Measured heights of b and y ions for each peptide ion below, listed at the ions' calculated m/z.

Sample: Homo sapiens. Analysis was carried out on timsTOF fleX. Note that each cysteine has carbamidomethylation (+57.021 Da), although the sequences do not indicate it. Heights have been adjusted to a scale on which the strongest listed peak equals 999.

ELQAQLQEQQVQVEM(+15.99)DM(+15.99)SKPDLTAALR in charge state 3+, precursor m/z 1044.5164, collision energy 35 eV
x=371.193 y=835 "b3"
x=442.230 y=552 "b4"
x=531.325 y=403 "y5"
x=644.409 y=701 "y6"
x=683.372 y=403 "b6"
x=740.860 y=999 "y13++"
x=805.382 y=298 "y14++"
x=811.431 y=522 "b7"
x=918.945 y=850 "y16++"
x=940.473 y=969 "b8"
x=968.479 y=865 "y17++"
x=1068.532 y=656 "b9"
x=1096.538 y=671 "y19++"
x=1161.059 y=507 "y20++"
x=1281.630 y=403 "y22++"
x=1345.660 y=716 "y23++"
x=1381.178 y=522 "y24++"